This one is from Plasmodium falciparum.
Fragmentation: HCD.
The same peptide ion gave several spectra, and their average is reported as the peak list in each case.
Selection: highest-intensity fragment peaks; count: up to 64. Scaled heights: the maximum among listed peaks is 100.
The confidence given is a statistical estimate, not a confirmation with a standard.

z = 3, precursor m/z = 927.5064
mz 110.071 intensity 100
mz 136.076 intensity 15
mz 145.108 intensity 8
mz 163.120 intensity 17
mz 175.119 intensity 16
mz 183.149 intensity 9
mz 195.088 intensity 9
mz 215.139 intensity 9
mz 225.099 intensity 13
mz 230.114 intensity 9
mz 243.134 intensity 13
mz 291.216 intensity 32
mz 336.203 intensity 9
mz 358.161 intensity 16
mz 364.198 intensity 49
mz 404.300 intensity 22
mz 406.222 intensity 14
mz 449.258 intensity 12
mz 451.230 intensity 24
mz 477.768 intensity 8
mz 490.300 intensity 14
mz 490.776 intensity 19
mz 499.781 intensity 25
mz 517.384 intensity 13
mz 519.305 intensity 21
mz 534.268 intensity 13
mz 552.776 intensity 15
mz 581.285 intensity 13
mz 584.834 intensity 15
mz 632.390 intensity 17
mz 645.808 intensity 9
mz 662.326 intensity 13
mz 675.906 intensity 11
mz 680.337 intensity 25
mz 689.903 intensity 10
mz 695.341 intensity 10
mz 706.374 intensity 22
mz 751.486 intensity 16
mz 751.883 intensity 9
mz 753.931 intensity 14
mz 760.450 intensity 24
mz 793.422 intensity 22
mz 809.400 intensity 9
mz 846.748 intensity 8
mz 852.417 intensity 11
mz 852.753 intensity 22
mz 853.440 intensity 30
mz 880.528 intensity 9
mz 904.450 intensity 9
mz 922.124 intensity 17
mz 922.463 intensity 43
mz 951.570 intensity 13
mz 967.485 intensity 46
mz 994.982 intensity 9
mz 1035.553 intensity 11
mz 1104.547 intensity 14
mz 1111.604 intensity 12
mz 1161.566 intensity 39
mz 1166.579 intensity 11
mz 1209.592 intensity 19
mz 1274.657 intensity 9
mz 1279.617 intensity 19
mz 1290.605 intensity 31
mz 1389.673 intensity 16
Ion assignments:
y1	291.216
y2	404.300
y3	517.384
y5	751.486
y6	880.528
y7	951.570
y9	1274.657
b2	406.222
b3	519.305
b4	632.390
b5	760.450
b6^2	449.258
b7^2	499.781
b9^2	584.834
b11^2	689.903
b12^2	753.931
b7-H2O^2	490.776
imm H	110.071
imm Y	136.076
whole tag	145.108
Putative peptide: [+144.1021]-NFIIQHTIGPIQYC[+57.0215]AESFLLK[+144.1021] (confident)
Molecular formula: C124[13C]6H202N30[15N]2O33S
Calculated monoisotopic mass: 2779.4975 Da
Share of listed intensity explained: 35%
Bonds covered: 15 of 20
Protein match: Myosin-A (MyoA, Q8IDR3)
Organism: Plasmodium falciparum